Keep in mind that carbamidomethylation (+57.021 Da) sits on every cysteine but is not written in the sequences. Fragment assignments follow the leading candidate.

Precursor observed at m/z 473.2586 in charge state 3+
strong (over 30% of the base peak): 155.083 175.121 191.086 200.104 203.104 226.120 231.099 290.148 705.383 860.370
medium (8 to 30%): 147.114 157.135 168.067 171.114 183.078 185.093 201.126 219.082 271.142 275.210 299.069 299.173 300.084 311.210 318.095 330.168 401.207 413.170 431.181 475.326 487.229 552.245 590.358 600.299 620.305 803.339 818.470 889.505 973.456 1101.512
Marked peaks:
| m/z | ion |
|---|---|
| 147.114 | y1 |
| 275.210 | y2 |
| 475.326 | y4 |
| 590.358 | y5 |
| 705.383 | y6 |
| 818.470 | y7 |
| 889.505 | y8 |
| 231.099 | b2 |
| 330.168 | b3 |
| 401.207 | b4 |
| 600.299 | b6 |
| 203.104 | a2 |
| 171.114 | int(VA) |
| 200.104 | int(AQ) |
| 201.126 | int(SL) |
| 271.142 | int(AQA) |
| 299.173 | int(VAQ) |
| 300.084 | int(N(+0.98)DS-H2O) |
| 318.095 | int(N(+0.98)DS) |
| 431.181 | int(IN(+0.98)DS) |
Match: TEVAQAIN(+0.98)DSLKK (prob. 99%)
PTMs: deamidation on N8 | Chemical formula: C60H104N16O23 | Explained intensity: 54% | Bond coverage: 10 of 12 | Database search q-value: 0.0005 | Source protein: 3DE-3beta-reductase (101735876, A0A1B2G267) | Species: Bombyx mori | Stretches of unproven order: T1-E2, S10-L11

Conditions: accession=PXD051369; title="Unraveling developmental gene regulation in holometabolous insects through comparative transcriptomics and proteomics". The sample was taken from Bombyx mori. Sample conditions: material: whole animal; time: egg, freshly laid (white); stage: egg. Digestion protease: trypsin. Fragmentation by HCD; spectra measured on Orbitrap Exploris 480.